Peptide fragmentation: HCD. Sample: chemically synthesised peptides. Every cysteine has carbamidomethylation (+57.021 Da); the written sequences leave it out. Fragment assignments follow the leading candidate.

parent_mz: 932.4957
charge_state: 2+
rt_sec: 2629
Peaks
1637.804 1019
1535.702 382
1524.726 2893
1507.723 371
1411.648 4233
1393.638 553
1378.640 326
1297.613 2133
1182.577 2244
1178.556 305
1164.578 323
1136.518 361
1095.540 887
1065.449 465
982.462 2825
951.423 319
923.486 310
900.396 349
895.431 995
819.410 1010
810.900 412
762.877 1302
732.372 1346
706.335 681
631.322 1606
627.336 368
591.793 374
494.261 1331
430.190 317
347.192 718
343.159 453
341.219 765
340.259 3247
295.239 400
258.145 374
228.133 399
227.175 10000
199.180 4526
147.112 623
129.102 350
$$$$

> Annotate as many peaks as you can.
147.112 (y1); 347.192 (y3); 494.261 (y4); 631.322 (y5); 732.372 (y6); 895.431 (y7); 982.462 (y8); 1095.540 (y9); 1182.577 (y10); 591.793 (y10²⁺); 1297.613 (y11); 1411.648 (y12); 706.335 (y12²⁺); 1524.726 (y13); 762.877 (y13²⁺); 1637.804 (y14); 819.410 (y14²⁺); 227.175 (b2); 340.259 (b3); 129.102 (y1-H2O); 258.145 (y2-H2O); 1164.578 (y10-H2O); 1393.638 (y12-H2O); 810.900 (y14-NH3²⁺); 199.180 (a2); 923.486 (p-H2O²⁺); 228.133 (int. LN); 341.219 (int. ILN); 343.159 (int. LND); 430.190 (int. LNDS)

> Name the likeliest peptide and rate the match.
* ILILNDSLSYTHFAEK	firm

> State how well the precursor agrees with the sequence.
-0.5 ppm, based on a calculated m/z of 932.4962.

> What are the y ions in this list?
y1, y3, y4, y5, y6, y7, y8, y9, y10, y11, y12, y13 and y14.